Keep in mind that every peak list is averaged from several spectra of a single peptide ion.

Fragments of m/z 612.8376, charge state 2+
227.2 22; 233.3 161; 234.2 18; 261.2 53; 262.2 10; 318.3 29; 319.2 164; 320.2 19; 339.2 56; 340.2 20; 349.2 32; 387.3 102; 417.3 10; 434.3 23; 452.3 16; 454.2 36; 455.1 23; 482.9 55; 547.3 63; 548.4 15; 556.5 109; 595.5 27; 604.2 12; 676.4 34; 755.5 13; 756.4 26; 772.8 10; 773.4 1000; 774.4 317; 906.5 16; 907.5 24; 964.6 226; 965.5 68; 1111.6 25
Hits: {"L(+6)FGKPEIDGSR": 0.99}
PTMs: a heavy SILAC label on L1; Formula: C48[13C]6H87N15O17; Calculated monoisotopic mass: 1223.6606 Da; Intensity explained: 62%; Bonds covered: 4 of 10; Source protein: Formate-dependent phosphoribosylglycinamide formyltransferase (purT, P33221); Residues: 352-362; Protein's organism: Escherichia coli; Order not shown by the fragments: L1-K4, I7-D8, G9-R11
Ion assignments: 773.4 [y7]; 774.4 [y7 isotope]; 319.2 [y3]; 387.3 [y7++ or b7-H2O++]; 547.3 [y5]; 676.4 [y6]; 756.4 [y7-NH3]; 906.5 [b8]; 452.3 [b4]; 548.4 [y5 isotope]; 755.5 [y7-H2O]

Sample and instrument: The material is from Escherichia coli. Precursor fragmentation: HCD. Fragment tolerance: 0.5 m/z.